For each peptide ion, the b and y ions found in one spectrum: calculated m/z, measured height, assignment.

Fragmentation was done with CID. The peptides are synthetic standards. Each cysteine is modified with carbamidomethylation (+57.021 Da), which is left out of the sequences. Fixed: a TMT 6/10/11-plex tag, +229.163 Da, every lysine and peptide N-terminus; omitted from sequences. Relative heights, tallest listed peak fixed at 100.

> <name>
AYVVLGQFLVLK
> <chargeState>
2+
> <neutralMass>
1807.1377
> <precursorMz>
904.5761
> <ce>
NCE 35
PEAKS
376.276 90 <y1>
464.271 37 <b2>
488.823 2 <y6^2>
489.360 59 <y2>
563.339 65 <b3>
588.428 83 <y3>
623.410 4 <y9^2>
662.407 49 <b4>
701.512 51 <y4>
754.476 12 <y11^2>
775.492 100 <b5>
832.513 41 <b6>
960.572 11 <b7>
976.639 20 <y6>
1033.661 89 <y7>
1107.640 60 <b8>
1146.745 28 <y8>
1220.724 53 <b9>
1245.813 37 <y9>
1319.792 23 <b10>
1344.882 4 <y10>
1432.877 23 <b11>
1507.945 13 <y11>

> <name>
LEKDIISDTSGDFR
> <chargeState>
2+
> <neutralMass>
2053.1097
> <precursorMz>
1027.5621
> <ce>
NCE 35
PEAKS
322.187 58 <y2>
399.175 2 <y7^2>
472.297 5 <b2>
499.233 1 <y9^2>
581.268 2 <y5>
613.288 2 <y11^2>
682.315 100 <y6>
686.908 9 <b8^2>
737.432 3 <b9^2>
780.948 1 <b10^2>
791.917 30 <y12^2>
797.342 5 <y7>
809.459 3 <b11^2>
829.555 5 <b3>
856.439 21 <y13^2>
866.972 12 <b12^2>
884.374 12 <y8>
940.506 4 <b13^2>
944.582 82 <b4>
997.458 14 <y9>
1057.666 15 <b5>
1110.543 55 <y10>
1170.750 10 <b6>
1225.570 8 <y11>
1257.782 4 <b7>
1372.809 87 <b8>
1473.856 2 <b9>
1560.889 2 <b10>
1582.827 3 <y12>
1617.910 4 <b11>
1711.870 4 <y13>
1732.937 53 <b12>
1880.005 8 <b13>

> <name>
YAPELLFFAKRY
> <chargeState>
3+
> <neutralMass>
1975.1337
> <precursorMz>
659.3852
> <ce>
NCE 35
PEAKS
338.182 4 <y2>
348.224 6 <y3^2>
393.234 17 <b1>
457.276 13 <y5^2>
464.271 26 <b2>
530.811 9 <y6^2>
561.323 9 <b3>
587.353 17 <y7^2>
690.366 30 <b4>
695.440 2 <y3>
756.942 100 <y10^2>
766.477 15 <y4>
792.461 68 <y11^2>
803.450 45 <b5>
819.987 6 <b10^2>
898.037 15 <b11^2>
913.546 17 <y5>
916.534 28 <b6>
1060.614 13 <y6>
1063.603 6 <b7>
1173.698 4 <y7>
1281.708 4 <b9>
1512.878 6 <y10>

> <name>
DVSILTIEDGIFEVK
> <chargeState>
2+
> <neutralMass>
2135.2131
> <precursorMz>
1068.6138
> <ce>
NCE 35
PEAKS
345.197 11 <b1>
376.276 14 <y1>
444.266 9 <b2>
475.344 15 <y2>
531.298 24 <b3>
604.387 10 <y3>
644.382 29 <b4>
751.455 26 <y4>
757.466 41 <b5>
858.513 24 <b6>
864.539 6 <y5>
921.561 100 <y6>
971.597 11 <b7>
1036.588 27 <y7>
1100.640 18 <b8>
1165.630 45 <y8>
1215.667 66 <b9>
1272.688 11 <b10>
1278.714 26 <y9>
1379.762 45 <y10>
1385.773 15 <b11>
1492.846 35 <y11>
1532.841 6 <b12>
1605.930 7 <y12>
1661.884 11 <b13>
1692.962 13 <y13>
1760.952 10 <b14>
1792.031 6 <y14>

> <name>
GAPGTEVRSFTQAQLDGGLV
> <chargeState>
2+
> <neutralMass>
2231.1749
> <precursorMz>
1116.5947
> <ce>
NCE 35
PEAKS
358.229 3 <b2>
613.351 1 <b5>
730.888 3 <b12^2>
742.393 6 <b6>
766.407 3 <b13^2>
830.436 12 <b14^2>
841.462 2 <b7>
886.978 6 <b15^2>
900.479 2 <y9>
937.984 2 <y18^2>
944.492 100 <b16^2>
973.003 6 <b17^2>
997.563 2 <b8>
1001.526 21 <y10>
1058.055 17 <b19^2>
1084.595 5 <b9>
1231.663 1 <b10>
1391.728 1 <y13>
1460.770 1 <b12>
1490.796 4 <y14>
1531.807 3 <b13>
1659.865 1 <b14>
1874.961 5 <y18>

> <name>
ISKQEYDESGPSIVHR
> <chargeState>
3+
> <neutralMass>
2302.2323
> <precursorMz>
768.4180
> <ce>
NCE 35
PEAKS
312.178 2 <y2>
343.254 4 <b1>
394.276 4 <b3^2>
411.246 3 <y3>
430.286 2 <b2>
458.305 10 <b4^2>
522.826 25 <b5^2>
524.330 4 <y4>
548.773 2 <y10^2>
604.358 6 <b6^2>
611.362 2 <y5>
630.304 2 <y11^2>
661.871 100 <b7^2>
694.826 2 <y12^2>
708.415 11 <y6>
726.393 25 <b8^2>
758.855 4 <y13^2>
769.909 1 <b9^2>
787.544 1 <b3>
798.419 9 <b10^2>
846.946 2 <b11^2>
852.469 17 <y8>
890.462 13 <b12^2>
915.603 3 <b4>
937.484 13 <y14^2>
947.004 11 <b13^2>
981.000 15 <y15^2>
981.511 48 <y9>
996.538 20 <b14^2>
1044.645 4 <b5>
1065.068 28 <b15^2>
1096.538 6 <y10>
1207.709 1 <b6>
1259.601 7 <y11>
1322.736 2 <b7>
1388.644 1 <y12>